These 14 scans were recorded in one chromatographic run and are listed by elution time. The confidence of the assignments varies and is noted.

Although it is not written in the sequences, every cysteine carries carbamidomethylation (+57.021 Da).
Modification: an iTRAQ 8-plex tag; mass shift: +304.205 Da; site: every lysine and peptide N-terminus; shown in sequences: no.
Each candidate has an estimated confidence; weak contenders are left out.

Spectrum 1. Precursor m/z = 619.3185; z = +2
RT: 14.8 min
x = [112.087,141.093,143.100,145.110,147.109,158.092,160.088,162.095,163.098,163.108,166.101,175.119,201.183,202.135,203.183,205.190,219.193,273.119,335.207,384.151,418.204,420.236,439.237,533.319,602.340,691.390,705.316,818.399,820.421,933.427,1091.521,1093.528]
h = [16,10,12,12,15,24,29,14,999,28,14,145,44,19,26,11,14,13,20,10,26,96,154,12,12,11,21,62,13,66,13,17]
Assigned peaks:
175.119: y1
418.204: y3
705.316: y6
818.399: y7
420.236: b1
533.319: b2
691.390: b4
820.421: b5
158.092: y1-NH3
273.119: y2-NH3
602.340: b3-H2O
112.087: imm R-NH3
Matches:
1. DLSAEQDR (85%)
Bond coverage: 5 of 7 | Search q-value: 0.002 | Measured neutral mass: 1236.622 Da

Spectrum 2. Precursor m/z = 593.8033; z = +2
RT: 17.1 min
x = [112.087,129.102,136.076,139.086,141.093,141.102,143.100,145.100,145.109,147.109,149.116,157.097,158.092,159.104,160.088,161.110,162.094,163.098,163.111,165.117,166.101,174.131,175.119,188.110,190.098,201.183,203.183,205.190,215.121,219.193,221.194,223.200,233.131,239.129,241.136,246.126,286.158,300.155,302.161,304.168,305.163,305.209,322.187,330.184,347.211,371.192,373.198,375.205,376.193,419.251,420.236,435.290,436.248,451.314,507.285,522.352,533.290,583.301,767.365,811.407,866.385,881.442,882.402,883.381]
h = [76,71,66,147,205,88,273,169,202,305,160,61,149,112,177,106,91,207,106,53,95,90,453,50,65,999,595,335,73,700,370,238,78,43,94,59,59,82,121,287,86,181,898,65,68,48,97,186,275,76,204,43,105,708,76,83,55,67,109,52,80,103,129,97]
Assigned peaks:
175.119: y1
376.193: y3
767.365: y6
420.236: b1
583.301: b2
811.407: b4
158.092: y1-NH3
112.087: imm R-NH3
136.076: imm Y
305.209: whole tag
Matches:
1. DYLDSNR (30%)
Measured neutral mass: 1185.592 Da

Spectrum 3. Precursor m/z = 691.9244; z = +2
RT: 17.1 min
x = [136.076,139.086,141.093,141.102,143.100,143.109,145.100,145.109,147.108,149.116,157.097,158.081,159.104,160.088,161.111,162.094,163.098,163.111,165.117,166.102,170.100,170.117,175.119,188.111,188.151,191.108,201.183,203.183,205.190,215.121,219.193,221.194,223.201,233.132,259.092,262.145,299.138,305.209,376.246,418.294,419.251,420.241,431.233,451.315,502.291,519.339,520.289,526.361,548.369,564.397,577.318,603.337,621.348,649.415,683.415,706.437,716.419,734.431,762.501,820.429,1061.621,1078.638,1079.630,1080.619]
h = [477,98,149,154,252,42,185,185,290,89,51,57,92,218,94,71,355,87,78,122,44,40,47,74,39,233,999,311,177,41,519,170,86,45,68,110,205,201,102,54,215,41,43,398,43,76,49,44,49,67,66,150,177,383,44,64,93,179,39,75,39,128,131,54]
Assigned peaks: no assignments
Matches: no reliable match
Measured neutral mass: 1381.834 Da

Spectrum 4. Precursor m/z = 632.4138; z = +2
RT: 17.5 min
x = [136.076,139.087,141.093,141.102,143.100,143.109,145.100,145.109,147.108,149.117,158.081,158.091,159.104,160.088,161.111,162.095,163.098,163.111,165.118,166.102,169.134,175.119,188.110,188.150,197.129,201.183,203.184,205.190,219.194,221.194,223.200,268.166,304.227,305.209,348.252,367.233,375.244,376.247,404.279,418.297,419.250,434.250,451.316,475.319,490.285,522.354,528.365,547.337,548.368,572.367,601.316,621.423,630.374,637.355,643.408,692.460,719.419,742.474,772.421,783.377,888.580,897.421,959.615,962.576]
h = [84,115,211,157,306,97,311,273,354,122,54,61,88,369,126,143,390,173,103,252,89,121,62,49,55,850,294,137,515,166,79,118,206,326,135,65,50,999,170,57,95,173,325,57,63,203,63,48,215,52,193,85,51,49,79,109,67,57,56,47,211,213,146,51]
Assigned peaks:
451.316: y1
522.354: y2
621.423: y3
692.460: y4
888.580: y6
376.247: b1
572.367: b3
643.408: b4
742.474: b5
348.252: a1
268.166: int(PVA)
367.233: int(PVAV)
Matches:
1. APVAVAK (50%)
Measured neutral mass: 1262.813 Da

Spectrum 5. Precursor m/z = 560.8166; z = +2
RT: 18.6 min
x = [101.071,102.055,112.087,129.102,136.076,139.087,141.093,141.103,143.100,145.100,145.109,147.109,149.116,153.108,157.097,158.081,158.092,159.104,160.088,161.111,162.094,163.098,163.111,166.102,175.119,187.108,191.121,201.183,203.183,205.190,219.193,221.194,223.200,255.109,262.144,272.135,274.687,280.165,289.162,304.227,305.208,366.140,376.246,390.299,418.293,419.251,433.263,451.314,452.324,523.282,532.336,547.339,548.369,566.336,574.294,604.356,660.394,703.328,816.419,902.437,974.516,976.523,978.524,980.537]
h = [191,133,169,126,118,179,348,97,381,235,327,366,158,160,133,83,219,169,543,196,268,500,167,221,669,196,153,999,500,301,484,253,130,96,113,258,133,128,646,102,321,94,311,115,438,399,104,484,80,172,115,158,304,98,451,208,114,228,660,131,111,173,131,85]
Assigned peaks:
175.119: y1
289.162: y2
574.294: y5
418.293: b1
547.339: b2
604.356: b3
158.092: y1-NH3
272.135: y2-NH3
390.299: a1
102.055: imm E
112.087: imm R-NH3
Matches:
1. IEGIDNR (45%)
2. LEGVENR (20%)
More than one sequence is compatible with the scan.
Measured neutral mass: 1119.619 Da

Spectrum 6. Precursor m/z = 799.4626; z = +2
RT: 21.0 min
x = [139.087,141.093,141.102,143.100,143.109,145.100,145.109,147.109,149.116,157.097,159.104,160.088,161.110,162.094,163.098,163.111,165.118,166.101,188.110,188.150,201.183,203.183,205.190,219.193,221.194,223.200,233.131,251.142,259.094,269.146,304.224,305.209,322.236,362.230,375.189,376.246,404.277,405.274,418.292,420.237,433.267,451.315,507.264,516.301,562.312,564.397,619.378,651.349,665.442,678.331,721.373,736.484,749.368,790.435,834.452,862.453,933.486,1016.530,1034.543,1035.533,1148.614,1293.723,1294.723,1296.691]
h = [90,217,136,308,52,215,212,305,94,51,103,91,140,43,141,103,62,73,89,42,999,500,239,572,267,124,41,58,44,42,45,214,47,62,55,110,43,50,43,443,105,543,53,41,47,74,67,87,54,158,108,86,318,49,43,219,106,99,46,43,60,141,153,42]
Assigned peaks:
451.315: y1
564.397: y2
665.442: y3
736.484: y4
420.237: b1
507.264: b2
678.331: b4
749.368: b5
862.453: b6
933.486: b7
1034.543: b8
1016.530: b8-H2O
721.373: a5
834.452: a6
305.209: whole tag
Matches:
1. DSGNAIATIK (90%)
Bond coverage: 8 of 9 | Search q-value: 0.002 | Measured neutral mass: 1596.911 Da

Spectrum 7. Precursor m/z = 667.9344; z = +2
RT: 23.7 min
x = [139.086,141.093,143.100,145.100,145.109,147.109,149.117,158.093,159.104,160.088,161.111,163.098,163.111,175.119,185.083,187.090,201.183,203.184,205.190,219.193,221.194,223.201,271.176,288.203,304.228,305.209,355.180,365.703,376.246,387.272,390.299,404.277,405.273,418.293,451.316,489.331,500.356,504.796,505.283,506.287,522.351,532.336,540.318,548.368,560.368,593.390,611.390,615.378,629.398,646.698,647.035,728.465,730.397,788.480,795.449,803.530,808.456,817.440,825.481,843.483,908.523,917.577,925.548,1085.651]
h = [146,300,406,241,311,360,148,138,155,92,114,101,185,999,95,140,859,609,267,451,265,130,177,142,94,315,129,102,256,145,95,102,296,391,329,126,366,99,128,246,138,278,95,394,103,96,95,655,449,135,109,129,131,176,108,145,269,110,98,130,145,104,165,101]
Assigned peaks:
451.316: y1
522.351: y2
593.390: y3
803.530: y5
917.577: y6
418.293: b1
532.336: b2
629.398: b3
611.390: b3-H2O
390.299: a1
305.209: whole tag
Matches:
1. INPLAAK (85%)
Bond coverage: 6 of 6 | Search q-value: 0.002 | Measured neutral mass: 1333.854 Da

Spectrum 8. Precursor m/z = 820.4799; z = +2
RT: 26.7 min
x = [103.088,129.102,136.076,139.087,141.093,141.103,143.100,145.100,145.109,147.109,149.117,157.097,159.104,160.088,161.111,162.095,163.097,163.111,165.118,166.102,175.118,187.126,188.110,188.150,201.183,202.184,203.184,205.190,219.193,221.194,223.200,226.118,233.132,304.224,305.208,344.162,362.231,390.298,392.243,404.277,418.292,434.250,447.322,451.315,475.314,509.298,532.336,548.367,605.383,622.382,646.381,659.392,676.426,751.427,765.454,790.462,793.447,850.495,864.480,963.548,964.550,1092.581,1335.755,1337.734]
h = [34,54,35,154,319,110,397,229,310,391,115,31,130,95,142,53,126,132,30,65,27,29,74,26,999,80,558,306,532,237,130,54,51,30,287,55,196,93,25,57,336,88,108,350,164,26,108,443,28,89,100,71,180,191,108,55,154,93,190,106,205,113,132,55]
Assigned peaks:
451.315: y1
548.367: y2
418.292: b1
532.336: b2
646.381: b3
793.447: b4
864.480: b5
963.548: b6
1092.581: b7
659.392: y3-H2O
390.298: a1
765.454: a4
305.208: whole tag
Matches:
1. LNNFAVEPK (95%)
Bond coverage: 8 of 8 | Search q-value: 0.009 | Measured neutral mass: 1638.945 Da

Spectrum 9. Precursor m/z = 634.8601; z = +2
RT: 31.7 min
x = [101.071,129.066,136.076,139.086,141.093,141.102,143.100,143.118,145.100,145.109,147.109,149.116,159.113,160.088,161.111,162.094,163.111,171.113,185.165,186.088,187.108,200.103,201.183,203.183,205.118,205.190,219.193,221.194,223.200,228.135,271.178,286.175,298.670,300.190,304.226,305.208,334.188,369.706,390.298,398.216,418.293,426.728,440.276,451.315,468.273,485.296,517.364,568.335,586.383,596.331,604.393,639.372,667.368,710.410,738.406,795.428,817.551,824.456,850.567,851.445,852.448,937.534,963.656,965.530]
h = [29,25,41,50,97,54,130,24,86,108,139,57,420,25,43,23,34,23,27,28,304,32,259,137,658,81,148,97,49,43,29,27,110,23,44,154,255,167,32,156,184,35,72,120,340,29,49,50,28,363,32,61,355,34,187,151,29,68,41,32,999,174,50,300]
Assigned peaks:
205.118: y2
468.273: b1
596.331: b2
667.368: b3
738.406: b4
795.428: b5
852.448: b6
965.530: b7
187.108: y2-H2O
286.175: y3-H2O
440.276: a1
568.335: a2
639.372: a3
710.410: a4
824.456: a6
937.534: a7
129.066: int(AG)
143.118: int(GL-CO)
171.113: int(GL)
186.088: int(AGG)
200.103: int(QA)
228.135: int(GGL)
300.190: int(LVS)
101.071: imm Q
136.076: imm Y
Matches:
1. YQAAGGLVSV (98%)
Bond coverage: 8 of 9 | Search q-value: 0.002 | Measured neutral mass: 1267.706 Da

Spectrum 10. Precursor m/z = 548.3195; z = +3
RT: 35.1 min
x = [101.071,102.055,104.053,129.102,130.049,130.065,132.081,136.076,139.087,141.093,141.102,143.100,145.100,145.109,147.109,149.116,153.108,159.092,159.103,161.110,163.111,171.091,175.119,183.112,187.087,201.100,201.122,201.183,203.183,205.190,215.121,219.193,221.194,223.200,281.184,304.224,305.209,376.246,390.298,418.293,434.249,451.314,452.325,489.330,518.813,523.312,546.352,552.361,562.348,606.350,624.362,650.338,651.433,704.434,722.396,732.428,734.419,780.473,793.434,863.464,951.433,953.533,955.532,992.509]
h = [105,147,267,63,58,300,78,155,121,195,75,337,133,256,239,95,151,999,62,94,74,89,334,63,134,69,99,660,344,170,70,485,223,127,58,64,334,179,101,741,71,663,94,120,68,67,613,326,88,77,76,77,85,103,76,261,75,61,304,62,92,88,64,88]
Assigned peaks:
451.314: y1
552.361: y2
651.433: y3
780.473: y4
418.293: b1
546.352: b2
732.428: b3
863.464: b4
992.509: b5
390.298: a1
704.434: a3
101.071: imm Q
102.055: imm E
104.053: imm M
159.092: imm W
305.209: whole tag
Matches:
1. IQWMEVTK (95%)
Bond coverage: 7 of 7 | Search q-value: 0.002 | Measured neutral mass: 1641.937 Da

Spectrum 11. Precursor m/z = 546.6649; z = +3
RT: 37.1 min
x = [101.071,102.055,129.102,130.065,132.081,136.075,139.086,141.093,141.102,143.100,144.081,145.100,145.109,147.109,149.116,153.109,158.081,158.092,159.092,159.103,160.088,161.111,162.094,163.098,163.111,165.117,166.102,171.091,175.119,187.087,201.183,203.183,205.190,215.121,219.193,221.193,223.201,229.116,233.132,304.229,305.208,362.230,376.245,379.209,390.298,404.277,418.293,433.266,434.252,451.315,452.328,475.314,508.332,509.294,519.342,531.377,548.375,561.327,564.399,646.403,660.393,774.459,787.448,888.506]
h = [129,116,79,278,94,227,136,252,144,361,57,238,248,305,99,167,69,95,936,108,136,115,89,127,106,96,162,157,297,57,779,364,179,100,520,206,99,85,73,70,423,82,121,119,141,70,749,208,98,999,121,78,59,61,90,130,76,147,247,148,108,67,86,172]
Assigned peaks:
451.315: y1
564.399: y2
433.266: b1
561.327: b2
660.393: b3
888.506: b5
101.071: imm Q
159.092: imm W
305.208: whole tag
Matches:
1. QQVIDWLK (85%)
Bond coverage: 6 of 7 | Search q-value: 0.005 | Measured neutral mass: 1636.973 Da

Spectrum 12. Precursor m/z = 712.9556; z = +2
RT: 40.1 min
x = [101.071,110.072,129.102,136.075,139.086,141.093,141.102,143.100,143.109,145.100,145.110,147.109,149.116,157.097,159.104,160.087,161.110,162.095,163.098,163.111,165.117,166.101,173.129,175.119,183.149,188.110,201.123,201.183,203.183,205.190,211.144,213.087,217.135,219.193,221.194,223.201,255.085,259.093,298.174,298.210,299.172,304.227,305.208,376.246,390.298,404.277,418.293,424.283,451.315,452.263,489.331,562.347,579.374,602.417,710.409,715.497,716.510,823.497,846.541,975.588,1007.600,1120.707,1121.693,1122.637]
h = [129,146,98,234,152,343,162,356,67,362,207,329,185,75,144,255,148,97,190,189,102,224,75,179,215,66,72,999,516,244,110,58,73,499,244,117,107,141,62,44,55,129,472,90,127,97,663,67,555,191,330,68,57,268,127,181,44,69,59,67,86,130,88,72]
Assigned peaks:
451.315: y1
579.374: y2
710.409: y3
823.497: y4
418.293: b1
489.331: b2
602.417: b3
715.497: b4
846.541: b5
562.347: y2-NH3
390.298: a1
298.210: int(ALL)
101.071: imm Q
305.208: whole tag
Matches:
1. LALLMQK (90%)
Bond coverage: 6 of 6 | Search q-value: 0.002 | Measured neutral mass: 1423.897 Da

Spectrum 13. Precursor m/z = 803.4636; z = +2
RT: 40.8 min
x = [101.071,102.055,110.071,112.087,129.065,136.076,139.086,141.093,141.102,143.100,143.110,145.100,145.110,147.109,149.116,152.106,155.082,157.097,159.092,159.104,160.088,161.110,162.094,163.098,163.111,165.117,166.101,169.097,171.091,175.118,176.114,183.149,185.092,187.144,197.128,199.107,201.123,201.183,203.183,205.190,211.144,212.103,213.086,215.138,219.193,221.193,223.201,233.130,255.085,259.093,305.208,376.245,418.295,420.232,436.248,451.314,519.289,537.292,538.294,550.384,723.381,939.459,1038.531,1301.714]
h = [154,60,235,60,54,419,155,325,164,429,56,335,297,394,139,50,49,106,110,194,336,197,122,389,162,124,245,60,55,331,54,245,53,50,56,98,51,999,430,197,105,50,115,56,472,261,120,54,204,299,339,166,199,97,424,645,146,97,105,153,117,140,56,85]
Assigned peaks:
451.314: y1
550.384: y2
436.248: b1
537.292: b2
723.381: b3
519.289: b2-H2O
939.459: b5-H2O
1038.531: b6-H2O
159.092: imm W
305.208: whole tag
Matches:
1. MTWFSVVK (50%)
Measured neutral mass: 1604.913 Da

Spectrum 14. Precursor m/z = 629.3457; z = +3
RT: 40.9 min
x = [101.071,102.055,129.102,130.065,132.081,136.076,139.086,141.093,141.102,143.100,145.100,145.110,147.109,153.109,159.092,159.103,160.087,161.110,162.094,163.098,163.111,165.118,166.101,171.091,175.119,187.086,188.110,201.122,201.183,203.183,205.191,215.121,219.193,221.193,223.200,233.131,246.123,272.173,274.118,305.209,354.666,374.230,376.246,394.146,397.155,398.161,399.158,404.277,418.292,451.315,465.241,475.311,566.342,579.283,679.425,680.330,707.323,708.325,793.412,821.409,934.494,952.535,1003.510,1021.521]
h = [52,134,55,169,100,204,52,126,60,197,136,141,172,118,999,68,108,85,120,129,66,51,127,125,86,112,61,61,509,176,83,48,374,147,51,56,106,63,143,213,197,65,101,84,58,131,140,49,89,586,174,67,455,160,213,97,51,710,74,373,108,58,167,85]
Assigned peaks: no assignments
Matches: no peptide assigned
Measured neutral mass: 1885.015 Da

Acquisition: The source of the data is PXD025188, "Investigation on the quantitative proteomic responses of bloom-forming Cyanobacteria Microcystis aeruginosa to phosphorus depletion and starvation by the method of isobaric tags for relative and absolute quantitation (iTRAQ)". The sample analysed here came from Microcystis aeruginosa. Recorded for this sample: strain: FACHB-905; material: cells; medium: BG-11 with varied phosphorus; time: 7 days; mixed conditions: phosphorus 5.4 mg/L (2 replicates), 0.054 mg/L (3 replicates), 0 mg/L (3 replicates); fraction: SCX fraction 7. The digesting enzyme was trypsin. The instrument in this experiment was Q Exactive HF; ions were fragmented by HCD.